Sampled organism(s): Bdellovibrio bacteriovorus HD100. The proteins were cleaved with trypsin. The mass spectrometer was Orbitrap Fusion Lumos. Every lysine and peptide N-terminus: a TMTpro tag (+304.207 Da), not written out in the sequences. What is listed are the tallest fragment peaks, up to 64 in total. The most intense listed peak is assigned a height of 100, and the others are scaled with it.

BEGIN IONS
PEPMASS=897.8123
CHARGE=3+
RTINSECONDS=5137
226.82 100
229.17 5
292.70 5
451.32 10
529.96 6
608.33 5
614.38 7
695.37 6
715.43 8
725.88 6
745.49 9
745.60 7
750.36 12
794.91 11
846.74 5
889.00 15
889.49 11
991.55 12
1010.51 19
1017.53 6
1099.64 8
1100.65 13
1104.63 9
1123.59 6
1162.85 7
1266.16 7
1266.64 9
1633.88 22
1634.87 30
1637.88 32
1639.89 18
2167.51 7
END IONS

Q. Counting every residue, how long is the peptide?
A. 17 amino acid residues.

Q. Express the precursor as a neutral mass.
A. Multiplying (m/z − 1.00728) by 3 gives a neutral mass of 2690.415 Da.

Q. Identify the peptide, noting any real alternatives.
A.
* DNTDFLLQQAHLFETYK, probability 99%

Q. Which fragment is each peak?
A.
y1: 451.32
y2: 614.38
y3: 715.43
y5: 991.55
y6: 1104.63
b4: 750.36
b6: 1010.51
b7: 1123.59
y12-H2O^2: 889.00
y12-NH3^2: 889.49

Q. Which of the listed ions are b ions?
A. b4, b6 and b7.

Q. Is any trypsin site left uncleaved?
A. Zero missed sites.

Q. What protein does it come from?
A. Adventurous gliding motility protein U (agmU, Q6MMZ1), residues 1173 to 1189.